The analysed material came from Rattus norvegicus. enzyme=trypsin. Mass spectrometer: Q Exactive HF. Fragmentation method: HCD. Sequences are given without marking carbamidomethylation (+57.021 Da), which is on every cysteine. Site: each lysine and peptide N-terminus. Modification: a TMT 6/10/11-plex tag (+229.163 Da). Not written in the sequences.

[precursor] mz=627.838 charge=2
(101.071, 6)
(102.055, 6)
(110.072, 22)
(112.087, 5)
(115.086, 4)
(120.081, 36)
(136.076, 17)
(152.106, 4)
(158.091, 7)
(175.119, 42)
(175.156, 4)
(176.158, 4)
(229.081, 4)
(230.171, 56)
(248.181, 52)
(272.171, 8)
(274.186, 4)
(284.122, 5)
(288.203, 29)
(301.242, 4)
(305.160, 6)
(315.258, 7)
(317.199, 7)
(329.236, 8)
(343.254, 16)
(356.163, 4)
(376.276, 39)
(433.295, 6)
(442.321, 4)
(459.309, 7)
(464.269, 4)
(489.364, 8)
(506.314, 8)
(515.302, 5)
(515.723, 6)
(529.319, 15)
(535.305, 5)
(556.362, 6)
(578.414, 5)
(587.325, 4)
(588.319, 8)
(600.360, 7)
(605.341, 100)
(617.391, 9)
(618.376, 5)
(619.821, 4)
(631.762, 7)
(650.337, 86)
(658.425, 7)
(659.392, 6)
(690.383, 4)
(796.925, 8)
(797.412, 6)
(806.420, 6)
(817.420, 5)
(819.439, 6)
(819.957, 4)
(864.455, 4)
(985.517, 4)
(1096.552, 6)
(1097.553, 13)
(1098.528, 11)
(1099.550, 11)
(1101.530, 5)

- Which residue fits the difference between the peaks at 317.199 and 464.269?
  The match is phenylalanine (F): gap 147.070, residue mass 147.068.

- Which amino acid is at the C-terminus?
  It is arginine (R).

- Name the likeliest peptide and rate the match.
  SFADPSVFR 95%

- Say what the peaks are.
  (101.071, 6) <unassigned>
(102.055, 6) <unassigned>
(110.072, 22) <unassigned>
(112.087, 5) <imm(R-NH3)>
(115.086, 4) <unassigned>
(120.081, 36) <imm(F)>
(136.076, 17) <unassigned>
(152.106, 4) <unassigned>
(158.091, 7) <y1-NH3>
(175.119, 42) <y1>
(175.156, 4) <unassigned>
(176.158, 4) <unassigned>
(229.081, 4) <unassigned>
(230.171, 56) <intact tag>
(248.181, 52) <unassigned>
(272.171, 8) <unassigned>
(274.186, 4) <unassigned>
(284.122, 5) <ADP internal>
(288.203, 29) <unassigned>
(301.242, 4) <unassigned>
(305.160, 6) <y2-NH3>
(315.258, 7) <unassigned>
(317.199, 7) <b1>
(329.236, 8) <unassigned>
(343.254, 16) <unassigned>
(356.163, 4) <unassigned>
(376.276, 39) <unassigned>
(433.295, 6) <unassigned>
(442.321, 4) <unassigned>
(459.309, 7) <unassigned>
(464.269, 4) <b2>
(489.364, 8) <unassigned>
(506.314, 8) <unassigned>
(515.302, 5) <unassigned>
(515.723, 6) <unassigned>
(529.319, 15) <unassigned>
(535.305, 5) <b3>
(556.362, 6) <unassigned>
(578.414, 5) <unassigned>
(587.325, 4) <y5-H2O>
(588.319, 8) <y5-NH3>
(600.360, 7) <unassigned>
(605.341, 100) <y5>
(617.391, 9) <unassigned>
(618.376, 5) <unassigned>
(619.821, 4) <unassigned>
(631.762, 7) <unassigned>
(650.337, 86) <b4>
(658.425, 7) <unassigned>
(659.392, 6) <unassigned>
(690.383, 4) <unassigned>
(796.925, 8) <unassigned>
(797.412, 6) <unassigned>
(806.420, 6) <unassigned>
(817.420, 5) <unassigned>
(819.439, 6) <unassigned>
(819.957, 4) <unassigned>
(864.455, 4) <unassigned>
(985.517, 4) <unassigned>
(1096.552, 6) <unassigned>
(1097.553, 13) <unassigned>
(1098.528, 11) <unassigned>
(1099.550, 11) <unassigned>
(1101.530, 5) <unassigned>